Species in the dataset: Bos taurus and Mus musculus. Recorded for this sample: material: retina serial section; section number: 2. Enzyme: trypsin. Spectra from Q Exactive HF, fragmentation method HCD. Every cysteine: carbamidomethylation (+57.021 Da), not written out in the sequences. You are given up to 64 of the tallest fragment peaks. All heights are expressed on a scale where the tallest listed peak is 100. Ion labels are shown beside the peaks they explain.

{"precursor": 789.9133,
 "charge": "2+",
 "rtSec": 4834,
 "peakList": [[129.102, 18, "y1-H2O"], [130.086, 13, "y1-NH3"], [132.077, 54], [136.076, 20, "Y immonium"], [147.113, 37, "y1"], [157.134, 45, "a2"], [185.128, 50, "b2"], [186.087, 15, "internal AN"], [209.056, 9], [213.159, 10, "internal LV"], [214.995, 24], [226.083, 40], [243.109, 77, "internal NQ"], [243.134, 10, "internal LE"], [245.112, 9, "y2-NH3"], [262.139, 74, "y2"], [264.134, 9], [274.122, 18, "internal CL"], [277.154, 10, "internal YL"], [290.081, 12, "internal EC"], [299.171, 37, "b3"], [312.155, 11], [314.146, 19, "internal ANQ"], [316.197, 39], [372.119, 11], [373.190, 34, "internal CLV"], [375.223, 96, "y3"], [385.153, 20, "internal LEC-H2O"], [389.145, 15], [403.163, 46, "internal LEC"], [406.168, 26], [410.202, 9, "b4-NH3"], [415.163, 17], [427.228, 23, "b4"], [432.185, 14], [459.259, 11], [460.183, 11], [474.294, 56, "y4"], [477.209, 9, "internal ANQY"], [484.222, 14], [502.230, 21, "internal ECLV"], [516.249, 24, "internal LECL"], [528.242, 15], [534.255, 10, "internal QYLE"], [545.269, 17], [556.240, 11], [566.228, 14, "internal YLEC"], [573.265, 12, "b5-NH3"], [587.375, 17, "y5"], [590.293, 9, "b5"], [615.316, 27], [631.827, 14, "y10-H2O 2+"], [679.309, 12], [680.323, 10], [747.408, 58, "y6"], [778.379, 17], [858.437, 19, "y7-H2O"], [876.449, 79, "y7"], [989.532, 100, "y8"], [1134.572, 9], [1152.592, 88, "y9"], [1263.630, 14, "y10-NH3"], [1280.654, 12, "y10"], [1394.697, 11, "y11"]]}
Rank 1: LANQYLECLVLDK, probability 0.99
Modified residues: only the fixed ones; Bond coverage: 11 of 12; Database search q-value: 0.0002; Source protein: Retinal-specific phospholipid-transporting ATPase ABCA4 (Abca4, O35600); Order not shown by the fragments: L1-A2